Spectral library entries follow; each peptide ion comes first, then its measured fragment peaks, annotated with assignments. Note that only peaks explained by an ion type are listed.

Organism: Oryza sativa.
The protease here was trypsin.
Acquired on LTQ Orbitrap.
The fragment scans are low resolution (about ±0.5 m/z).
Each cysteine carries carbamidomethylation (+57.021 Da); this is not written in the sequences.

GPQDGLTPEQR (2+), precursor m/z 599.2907
303.36 (10) y2+
381.11 (2) b4-NH3+
398.12 (14) b4+
455.21 (3) b5+
522.31 (3) y9++
529.26 (100) y4+
530.14 (3) y4+ M+1
540.29 (2) a6+
550.24 (14) b6-H2O+
568.29 (20) b6+
570.74 (2) y10++
590.32 (52) p-H2O++
630.33 (77) y5+
631.38 (3) y5+ M+1
651.30 (31) b7-H2O+
669.25 (28) b7+
670.26 (2) b7+ M+1
743.44 (12) y6+
800.44 (31) y7+
801.46 (1) y7+ M+1
877.37 (4) b9-H2O+
895.28 (7) b9+
915.37 (20) y8+
1043.54 (5) y9+
How sure: 0.99

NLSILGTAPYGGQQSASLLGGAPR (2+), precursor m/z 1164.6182
457.31 (7) y5+
681.37 (4) b7-H2O+
683.57 (5) y7+
752.38 (18) b8-H2O+ or y8-H2O+
770.48 (15) y8+ or b8+
815.51 (3) y17++
841.65 (3) y9+
894.58 (7) y19++
928.50 (5) y10+
942.40 (10) y20-H2O++ or y20-NH3++
951.28 (13) y20++
1007.41 (3) y21++
1012.48 (3) b10-H2O+
1051.25 (8) y22++
1056.44 (5) y11+
1241.50 (3) y13+
1298.60 (12) y14+
1299.59 (7) y14+ M+1
1382.90 (2) b14-H2O+
1400.79 (2) b14+
1461.64 (3) y15+
1558.71 (100) y16+
1559.82 (74) y16+ M+1
1629.80 (21) y17+
1630.89 (14) y17+ M+1
1740.86 (4) b18-H2O+
1769.83 (6) y19-H2O+
1771.01 (3) y19-H2O+ M+1
1787.81 (15) y19+
How sure: 0.99

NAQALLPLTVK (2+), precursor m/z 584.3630
314.27 (52) b3+
347.11 (15) y3+
385.18 (37) b4+
491.86 (76) y9++
527.42 (21) y10++
557.32 (100) y5+
575.56 (32) p-H2O++
594.29 (23) b6-NH3+
611.24 (86) b6+
670.35 (73) y6+
766.36 (7) y7-NH3+
783.62 (44) y7+
854.47 (99) y8+
922.71 (7) b9+
982.59 (29) y9+
How sure: 0.99

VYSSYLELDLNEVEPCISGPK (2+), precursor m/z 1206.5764
758.31 (100) y7+
759.48 (12) y7+ M+1
842.11 (8) b7+
869.22 (4) y8-H2O+
887.31 (44) y8+
888.31 (8) y8+ M+1
955.23 (6) b8+
986.33 (13) y9+
987.33 (7) y9+ M+1
1070.54 (10) b9+
1115.30 (9) y10+
1157.33 (13) y20++
1183.52 (11) b10+
1229.39 (8) y11+
1230.41 (4) y11+ M+1
1280.36 (4) b11-NH3+
1342.48 (4) y12+
1457.40 (16) y13+
1458.31 (6) y13+ M+1
1525.79 (18) b13+
1526.84 (5) b13+ M+1
1570.64 (5) y14+
1636.64 (16) b14-H2O+
1654.43 (73) b14+
1655.42 (25) b14+ M+1
1699.68 (9) y15+
1700.55 (8) y15+ M+1
1812.88 (5) y16+
How sure: 0.99

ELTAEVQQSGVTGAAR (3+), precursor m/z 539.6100
374.27 (20) y4+
423.83 (4) y9++
475.37 (23) y5+
478.95 (10) y10-H2O++
487.98 (8) y10++
521.94 (100) b10++
571.68 (9) b11++
622.36 (14) b12++
631.40 (6) y7+
643.26 (3) b6+
718.30 (4) y8+
846.37 (2) y9+
How sure: 0.99